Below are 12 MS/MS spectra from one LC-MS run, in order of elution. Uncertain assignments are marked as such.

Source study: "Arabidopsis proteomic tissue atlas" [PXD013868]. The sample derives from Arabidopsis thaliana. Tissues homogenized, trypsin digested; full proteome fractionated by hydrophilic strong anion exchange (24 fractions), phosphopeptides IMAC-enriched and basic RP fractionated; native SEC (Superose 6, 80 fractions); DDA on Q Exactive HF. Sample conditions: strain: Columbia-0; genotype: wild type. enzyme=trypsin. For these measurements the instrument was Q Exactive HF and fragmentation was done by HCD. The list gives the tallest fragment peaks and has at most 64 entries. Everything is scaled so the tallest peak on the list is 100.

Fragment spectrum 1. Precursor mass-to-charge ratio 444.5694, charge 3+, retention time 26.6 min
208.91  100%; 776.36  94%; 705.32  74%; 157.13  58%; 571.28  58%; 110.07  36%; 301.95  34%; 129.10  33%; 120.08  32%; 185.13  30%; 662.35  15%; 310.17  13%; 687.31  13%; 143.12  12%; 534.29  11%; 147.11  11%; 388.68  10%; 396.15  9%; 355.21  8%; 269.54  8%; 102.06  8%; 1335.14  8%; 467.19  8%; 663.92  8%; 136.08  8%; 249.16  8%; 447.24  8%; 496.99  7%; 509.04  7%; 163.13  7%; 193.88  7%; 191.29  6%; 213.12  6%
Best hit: KYIEAGVSEHAK
Probability correct: 90%
Share of listed intensity explained: 25%
Fragment assignments:
ion	m/z
immonium E	102.06
immonium H	110.07
y1-H2O	129.10
immonium Y	136.08
y1	147.11
y3	355.21
b4	534.29
y5	571.28
b6	662.35

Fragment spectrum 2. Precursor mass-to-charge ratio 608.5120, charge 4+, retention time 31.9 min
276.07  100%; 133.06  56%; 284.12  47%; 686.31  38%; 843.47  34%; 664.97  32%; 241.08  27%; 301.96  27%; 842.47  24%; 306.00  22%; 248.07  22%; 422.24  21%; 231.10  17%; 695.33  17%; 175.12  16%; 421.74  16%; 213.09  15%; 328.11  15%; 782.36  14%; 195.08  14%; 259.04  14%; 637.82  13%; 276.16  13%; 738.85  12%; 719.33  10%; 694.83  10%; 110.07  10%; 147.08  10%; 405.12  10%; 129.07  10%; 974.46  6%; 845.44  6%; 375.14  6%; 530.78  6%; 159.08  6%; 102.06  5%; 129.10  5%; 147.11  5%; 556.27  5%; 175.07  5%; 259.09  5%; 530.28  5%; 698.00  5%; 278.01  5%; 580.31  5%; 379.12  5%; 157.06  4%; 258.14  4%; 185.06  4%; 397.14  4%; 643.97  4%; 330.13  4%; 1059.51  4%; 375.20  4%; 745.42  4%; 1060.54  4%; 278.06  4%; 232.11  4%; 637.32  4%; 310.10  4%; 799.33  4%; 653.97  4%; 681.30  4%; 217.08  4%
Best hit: DC(+57.02)VPPREEHVEHM(+15.99)NYM(+15.99)AER
Probability correct: 90%
Share of listed intensity explained: 26%
Fragment assignments:
ion	m/z
immonium E	102.06
immonium H	110.07
y1	175.12
a2	248.07
b2	276.07
b3	375.14
y3	375.20
y15³⁺	653.97
y16³⁺	686.31
y17³⁺	719.33
y6	799.33

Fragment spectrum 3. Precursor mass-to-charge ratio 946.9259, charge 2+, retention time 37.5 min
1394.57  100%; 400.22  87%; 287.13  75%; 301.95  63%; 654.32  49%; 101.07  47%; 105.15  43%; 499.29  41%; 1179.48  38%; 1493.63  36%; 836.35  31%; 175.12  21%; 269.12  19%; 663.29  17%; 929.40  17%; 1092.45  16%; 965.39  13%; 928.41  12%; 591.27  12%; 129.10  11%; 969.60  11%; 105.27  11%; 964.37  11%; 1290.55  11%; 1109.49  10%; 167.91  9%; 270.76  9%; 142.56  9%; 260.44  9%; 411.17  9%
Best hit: ASQLVSQSQEGDEEETR
Probability correct: 90%
Share of listed intensity explained: 59%
From protein: Transcription factor bHLH110 (BHLH110, Q9SFZ3)
Taxon: Arabidopsis thaliana
Fragment assignments:
ion	m/z
immonium Q	101.07
y1	175.12
b3-H2O	269.12
b3	287.13
b4	400.22
b5	499.29
y5	663.29
y9	1092.45
y10	1179.48
y12	1394.57
y13	1493.63

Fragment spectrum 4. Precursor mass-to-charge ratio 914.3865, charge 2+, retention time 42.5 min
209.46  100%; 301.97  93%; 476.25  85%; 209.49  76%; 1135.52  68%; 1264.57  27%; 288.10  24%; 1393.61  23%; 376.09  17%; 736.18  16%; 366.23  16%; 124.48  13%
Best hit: SSMEEEGDATSDISQNK
Probability correct: 90%
Share of listed intensity explained: 41%
Fragment assignments:
ion	m/z
b3-H2O	288.10
y4	476.25
y11	1135.52
y12	1264.57
y13	1393.61

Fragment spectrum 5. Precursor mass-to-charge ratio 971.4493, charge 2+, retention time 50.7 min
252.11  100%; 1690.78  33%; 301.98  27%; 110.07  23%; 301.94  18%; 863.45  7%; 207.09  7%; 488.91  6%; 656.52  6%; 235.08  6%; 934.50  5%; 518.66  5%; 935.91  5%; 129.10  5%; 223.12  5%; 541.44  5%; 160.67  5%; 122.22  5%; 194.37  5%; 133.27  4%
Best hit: HNPEGQESEAPSIVYER
Probability correct: 60%
Fragment assignments:
ion	m/z
immonium H	110.07
b2-NH3	235.08
b2	252.11
y7	863.45
y8	934.50
y15	1690.78

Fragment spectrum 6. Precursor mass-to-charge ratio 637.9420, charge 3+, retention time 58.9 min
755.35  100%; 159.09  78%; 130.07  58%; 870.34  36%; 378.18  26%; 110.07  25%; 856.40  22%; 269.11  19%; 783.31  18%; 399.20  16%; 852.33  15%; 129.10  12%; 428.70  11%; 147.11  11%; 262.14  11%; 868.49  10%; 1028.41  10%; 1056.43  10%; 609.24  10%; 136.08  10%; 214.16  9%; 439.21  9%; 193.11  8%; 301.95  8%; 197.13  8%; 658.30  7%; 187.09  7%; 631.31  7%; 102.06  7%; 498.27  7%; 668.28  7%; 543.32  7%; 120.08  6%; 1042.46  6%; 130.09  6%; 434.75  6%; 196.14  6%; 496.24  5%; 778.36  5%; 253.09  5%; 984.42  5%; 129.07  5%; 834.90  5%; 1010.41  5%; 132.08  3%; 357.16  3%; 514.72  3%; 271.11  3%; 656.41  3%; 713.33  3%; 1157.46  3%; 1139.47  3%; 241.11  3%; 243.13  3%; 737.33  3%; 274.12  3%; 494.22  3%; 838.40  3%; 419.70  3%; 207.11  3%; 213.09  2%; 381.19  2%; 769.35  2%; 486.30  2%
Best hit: HMGLGGDDSWTPC(+57.02)VHDK
Probability correct: 99%
Share of listed intensity explained: 67%
Fragment assignments:
ion	m/z
immonium H	110.07
y1-H2O	129.10
y1-NH3	130.09
y1	147.11
immonium W	159.09
a2	241.11
int(HD)	253.09
y2	262.14
b2	269.11
int(SW)	274.12
int(PC(+57.02)V)	357.16
y6²⁺	378.18
y3-H2O	381.19
y3	399.20
y7-H2O²⁺	419.70
y7²⁺	428.70
b4	439.21
int(PC(+57.02)VH)	494.22
b5	496.24
y4	498.27
int(PC(+57.02)VHD)	609.24
y5	658.30
b7	668.28
y6	755.35
b8	783.31
b9-H2O	852.33
y7	856.40
b9	870.34
b10	1056.43
b11	1157.46

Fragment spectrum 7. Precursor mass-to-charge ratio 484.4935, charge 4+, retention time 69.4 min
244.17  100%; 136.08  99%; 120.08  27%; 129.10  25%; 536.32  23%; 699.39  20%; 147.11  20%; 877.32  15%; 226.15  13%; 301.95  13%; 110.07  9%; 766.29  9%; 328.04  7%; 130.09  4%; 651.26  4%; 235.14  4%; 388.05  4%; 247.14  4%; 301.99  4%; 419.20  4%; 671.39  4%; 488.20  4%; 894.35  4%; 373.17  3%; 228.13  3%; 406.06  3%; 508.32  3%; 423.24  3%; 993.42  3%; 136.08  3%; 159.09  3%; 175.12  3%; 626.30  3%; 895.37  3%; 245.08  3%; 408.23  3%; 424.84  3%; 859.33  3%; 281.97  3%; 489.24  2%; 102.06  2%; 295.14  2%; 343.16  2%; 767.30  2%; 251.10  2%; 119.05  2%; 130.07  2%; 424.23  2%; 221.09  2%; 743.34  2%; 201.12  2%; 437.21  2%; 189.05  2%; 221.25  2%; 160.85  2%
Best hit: KFFIYVQDYDEKDPK
Probability correct: 90%
Share of listed intensity explained: 74%
Fragment assignments:
ion	m/z
immonium E	102.06
immonium F	120.08
y1-H2O	129.10
y1-NH3	130.09
immonium Y	136.08
y1	147.11
y2-H2O	226.15
int(VQ)	228.13
y4-H2O²⁺	235.14
y2	244.17
int(DE)	245.08
int(FF)	295.14
int(VQD)	343.16
int(DEK)	373.17
int(FFI)	408.23
b3	423.24
int(FIY)	424.23
int(DEKD)	488.20
a4	508.32
b4	536.32
a5	671.39
b5	699.39

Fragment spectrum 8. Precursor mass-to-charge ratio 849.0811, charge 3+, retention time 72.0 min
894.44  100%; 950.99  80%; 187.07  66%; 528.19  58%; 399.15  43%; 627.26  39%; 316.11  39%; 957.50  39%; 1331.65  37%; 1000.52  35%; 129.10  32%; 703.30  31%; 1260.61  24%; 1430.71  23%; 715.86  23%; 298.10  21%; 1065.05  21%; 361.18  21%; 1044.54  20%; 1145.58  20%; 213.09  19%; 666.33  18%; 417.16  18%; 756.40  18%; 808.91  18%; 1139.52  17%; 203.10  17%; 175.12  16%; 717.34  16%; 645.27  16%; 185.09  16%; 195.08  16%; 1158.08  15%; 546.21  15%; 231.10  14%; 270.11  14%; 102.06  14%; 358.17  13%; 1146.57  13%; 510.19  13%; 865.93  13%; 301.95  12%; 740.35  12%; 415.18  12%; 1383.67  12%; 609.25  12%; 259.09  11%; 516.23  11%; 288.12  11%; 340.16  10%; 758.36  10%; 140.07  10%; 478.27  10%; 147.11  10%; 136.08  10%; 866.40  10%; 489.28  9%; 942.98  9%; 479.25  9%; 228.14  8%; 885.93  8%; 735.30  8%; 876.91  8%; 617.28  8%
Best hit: ETGEEVLGNSVVADTSPEELKGER
Probability correct: 99%
Share of listed intensity explained: 78%
From protein: Senescence/dehydration-associated protein At3g51250 (At3g51250, Q9SD22)
Taxon: Arabidopsis thaliana
Fragment assignments:
ion	m/z
a1	102.06
y1	175.12
int(SP)	185.09
int(GE)	187.07
a2	203.10
b2-H2O	213.09
b2	231.10
int(EE)	259.09
b3-H2O	270.11
b3	288.12
int(GEE-H2O)	298.10
int(GEE)	316.11
int(GNSV)	358.17
y3	361.18
b4-H2O	399.15
int(GEEV)	415.18
b4	417.16
y8²⁺	479.25
y4	489.28
b5-H2O	528.19
b5	546.21
a6	617.28
b6-H2O	627.26
b6	645.27
y12²⁺	666.33
y13²⁺	715.86
b7-H2O	740.35
y14-H2O²⁺	756.40
b7	758.36
y15²⁺	808.91
y16²⁺	865.93
y17-NH3²⁺	885.93
y17²⁺	894.44
y18²⁺	950.99
y8	957.50
y19²⁺	1000.52
y9	1044.54
y20²⁺	1065.05
y10	1145.58
y11	1260.61
y12	1331.65
y13	1430.71

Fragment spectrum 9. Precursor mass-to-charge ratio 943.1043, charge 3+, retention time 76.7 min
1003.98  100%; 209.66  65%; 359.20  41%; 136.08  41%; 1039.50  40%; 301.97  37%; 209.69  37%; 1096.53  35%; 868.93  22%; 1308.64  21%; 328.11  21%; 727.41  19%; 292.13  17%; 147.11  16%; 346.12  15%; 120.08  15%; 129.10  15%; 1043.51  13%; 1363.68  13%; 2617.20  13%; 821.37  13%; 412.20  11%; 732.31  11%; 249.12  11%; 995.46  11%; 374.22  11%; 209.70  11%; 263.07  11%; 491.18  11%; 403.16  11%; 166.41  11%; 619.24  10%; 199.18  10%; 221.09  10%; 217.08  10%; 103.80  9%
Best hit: ESEYQLAPWQSDVNHSNDSPLAPSR
Probability correct: 90%
Share of listed intensity explained: 49%
Fragment assignments:
ion	m/z
immonium Y	136.08
b2	217.08
int(YQ)	292.13
b3-H2O	328.11
b3	346.12
y3	359.20
b4-H2O	491.18
b5-H2O	619.24
y7	727.41
b6-H2O	732.31
b7	821.37
y18-NH3²⁺	995.46
y18²⁺	1003.98
y19²⁺	1039.50
y10	1043.51

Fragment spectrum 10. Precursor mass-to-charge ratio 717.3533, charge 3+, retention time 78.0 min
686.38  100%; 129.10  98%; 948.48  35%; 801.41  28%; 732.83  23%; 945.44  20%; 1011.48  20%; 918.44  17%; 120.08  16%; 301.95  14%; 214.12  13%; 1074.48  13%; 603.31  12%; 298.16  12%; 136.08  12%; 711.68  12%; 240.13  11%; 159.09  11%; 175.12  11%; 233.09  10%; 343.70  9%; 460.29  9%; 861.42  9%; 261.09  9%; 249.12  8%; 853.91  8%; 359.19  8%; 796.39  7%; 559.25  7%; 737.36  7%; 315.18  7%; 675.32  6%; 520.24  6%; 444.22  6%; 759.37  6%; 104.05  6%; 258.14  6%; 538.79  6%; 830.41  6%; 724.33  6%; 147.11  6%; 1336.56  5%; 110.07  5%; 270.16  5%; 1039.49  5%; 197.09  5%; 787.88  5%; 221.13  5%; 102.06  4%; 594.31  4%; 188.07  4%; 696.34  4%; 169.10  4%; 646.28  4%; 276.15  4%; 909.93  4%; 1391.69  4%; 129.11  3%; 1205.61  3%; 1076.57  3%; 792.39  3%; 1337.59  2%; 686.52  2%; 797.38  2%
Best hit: KWEDSIADEKFDPETALR
Probability correct: 99%
Share of listed intensity explained: 65%
Fragment assignments:
ion	m/z
immonium E	102.06
immonium F	120.08
immonium R	129.11
immonium W	159.09
y1	175.12
int(EK-H2O)	240.13
int(EK)	258.14
b2-NH3	298.16
b2	315.18
y6²⁺	343.70
b3	444.22
y4	460.29
int(DEKF)	520.24
y9²⁺	538.79
b4	559.25
y10-H2O²⁺	594.31
y10²⁺	603.31
b5	646.28
b11²⁺	675.32
y6	686.38
y12²⁺	696.34
p-NH3³⁺	711.68
b12-NH3²⁺	724.33
b12²⁺	732.83
b6	759.37
y14-NH3²⁺	787.88
y14²⁺	796.39
y7	801.41
b7	830.41
y15²⁺	853.91
y16-NH3²⁺	909.93
y16²⁺	918.44
b8	945.44
y8	948.48
y17²⁺	1011.48
b9	1074.48
y9	1076.57
y10	1205.61
y12	1391.69

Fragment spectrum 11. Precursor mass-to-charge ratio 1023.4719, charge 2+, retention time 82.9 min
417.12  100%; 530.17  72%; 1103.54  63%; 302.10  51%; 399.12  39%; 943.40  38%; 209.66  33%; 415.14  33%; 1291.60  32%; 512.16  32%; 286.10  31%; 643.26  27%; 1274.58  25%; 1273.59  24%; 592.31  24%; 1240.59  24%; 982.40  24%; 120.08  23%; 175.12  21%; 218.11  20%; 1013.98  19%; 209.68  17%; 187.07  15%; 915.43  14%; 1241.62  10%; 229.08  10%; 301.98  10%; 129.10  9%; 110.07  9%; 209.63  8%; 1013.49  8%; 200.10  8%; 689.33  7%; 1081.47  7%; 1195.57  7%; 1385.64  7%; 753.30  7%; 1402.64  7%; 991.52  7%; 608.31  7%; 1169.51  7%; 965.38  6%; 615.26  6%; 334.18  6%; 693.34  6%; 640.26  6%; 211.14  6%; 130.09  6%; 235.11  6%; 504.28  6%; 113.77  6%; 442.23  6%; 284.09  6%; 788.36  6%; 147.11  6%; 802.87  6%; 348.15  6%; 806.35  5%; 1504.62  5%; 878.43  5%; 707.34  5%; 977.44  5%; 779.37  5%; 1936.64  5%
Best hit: AQLEC(+57.02)GFHPEIMEEISR
Probability correct: 90%
Share of listed intensity explained: 21%
Fragment assignments:
ion	m/z
immonium H	110.07
immonium F	120.08
y1	175.12
b2	200.10
b4	442.23
y4	504.28
y13²⁺	802.87
b7	806.35
y15-NH3²⁺	915.43
b8	943.40
y9	1103.54
b10	1169.51
y10	1240.59

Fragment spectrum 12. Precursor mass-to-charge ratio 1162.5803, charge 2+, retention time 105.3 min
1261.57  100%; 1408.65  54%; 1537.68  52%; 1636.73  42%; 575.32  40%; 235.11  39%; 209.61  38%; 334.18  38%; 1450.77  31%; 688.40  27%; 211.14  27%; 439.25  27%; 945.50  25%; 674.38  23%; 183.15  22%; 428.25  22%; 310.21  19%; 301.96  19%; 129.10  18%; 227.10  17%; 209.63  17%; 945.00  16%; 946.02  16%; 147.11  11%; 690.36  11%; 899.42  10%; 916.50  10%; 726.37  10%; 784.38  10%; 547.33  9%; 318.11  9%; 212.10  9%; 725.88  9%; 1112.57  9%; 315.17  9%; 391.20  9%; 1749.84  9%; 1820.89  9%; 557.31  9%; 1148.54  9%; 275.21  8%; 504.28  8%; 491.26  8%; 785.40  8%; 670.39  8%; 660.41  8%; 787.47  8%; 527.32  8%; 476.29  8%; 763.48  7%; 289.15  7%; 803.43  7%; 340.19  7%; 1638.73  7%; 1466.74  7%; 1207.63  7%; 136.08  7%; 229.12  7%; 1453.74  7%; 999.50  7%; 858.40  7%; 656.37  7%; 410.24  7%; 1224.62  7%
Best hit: IFSGVALVEFPTEEDAQNVMK
Probability correct: 90%
Share of listed intensity explained: 44%
From protein: La protein 1 (LA1, Q93ZV7)
Taxon: Arabidopsis thaliana
Fragment assignments:
ion	m/z
y1-H2O	129.10
y1	147.11
int(SGVA)	315.17
int(FSGV)	391.20
a5	476.29
y4	491.26
b5	504.28
a6	547.33
b6-H2O	557.31
b6	575.32
a7	660.41
b7-H2O	670.39
b7	688.40
y6	690.36
b8	787.47
b9	916.50
y11	1261.57
y12	1408.65
y13	1537.68
y14	1636.73
y15	1749.84
y16	1820.89